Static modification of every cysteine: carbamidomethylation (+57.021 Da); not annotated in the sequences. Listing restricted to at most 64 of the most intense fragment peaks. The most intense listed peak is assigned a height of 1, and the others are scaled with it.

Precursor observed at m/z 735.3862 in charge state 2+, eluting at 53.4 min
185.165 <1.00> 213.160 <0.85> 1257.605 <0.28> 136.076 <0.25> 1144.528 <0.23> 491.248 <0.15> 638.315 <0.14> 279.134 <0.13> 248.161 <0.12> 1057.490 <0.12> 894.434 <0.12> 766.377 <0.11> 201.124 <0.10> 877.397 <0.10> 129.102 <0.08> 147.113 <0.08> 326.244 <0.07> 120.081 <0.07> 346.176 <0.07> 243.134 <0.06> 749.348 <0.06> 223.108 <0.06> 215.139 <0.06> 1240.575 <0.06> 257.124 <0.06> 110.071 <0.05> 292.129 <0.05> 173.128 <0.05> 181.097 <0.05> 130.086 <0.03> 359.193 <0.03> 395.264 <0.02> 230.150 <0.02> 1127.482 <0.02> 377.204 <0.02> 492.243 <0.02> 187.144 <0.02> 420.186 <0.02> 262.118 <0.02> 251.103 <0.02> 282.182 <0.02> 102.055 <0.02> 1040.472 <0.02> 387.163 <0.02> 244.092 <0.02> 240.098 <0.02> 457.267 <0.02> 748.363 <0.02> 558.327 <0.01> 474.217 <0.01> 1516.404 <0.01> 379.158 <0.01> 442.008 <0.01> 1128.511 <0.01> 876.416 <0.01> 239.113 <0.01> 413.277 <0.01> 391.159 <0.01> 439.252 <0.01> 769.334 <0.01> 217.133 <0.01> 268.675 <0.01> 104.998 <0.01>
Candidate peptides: {"IVLSYQQFNETK": "99%"}
Modified residues: none
Formula: C67H104N16O21
Precursor error: +1.1 ppm
Matched intensity: 87%
Cleavages seen: 10 of 11
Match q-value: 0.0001
Neutral mass: 1468.758 Da
Ion assignments:
147.113	y1
248.161	y2
377.204	y3
491.248	y4
638.315	y5
766.377	y6
894.434	y7
1057.490	y8
1144.528	y9
1257.605	y10
213.160	b2
326.244	b3
413.277	b4
129.102	y1-H2O
130.086	y1-NH3
230.150	y2-H2O
359.193	y3-H2O
474.217	y4-NH3
748.363	y6-H2O
749.348	y6-NH3
876.416	y7-H2O
877.397	y7-NH3
1040.472	y8-NH3
1240.575	y10-NH3
395.264	b4-H2O
558.327	b5-H2O
185.165	a2
173.128	int LS-CO
201.124	int LS
223.108	int SY-CO
244.092	int NE
251.103	int SY
257.124	int QQ
262.118	int FN
292.129	int YQ
379.158	int SYQ
391.159	int FNE
420.186	int YQQ
492.243	int LSYQ
102.055	imm(E)
120.081	imm(F)
136.076	imm(Y)

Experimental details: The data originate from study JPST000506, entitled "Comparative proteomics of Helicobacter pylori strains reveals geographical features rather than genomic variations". Experimental condition: organism: Helicobacter pylori. For digestion, trypsin was used.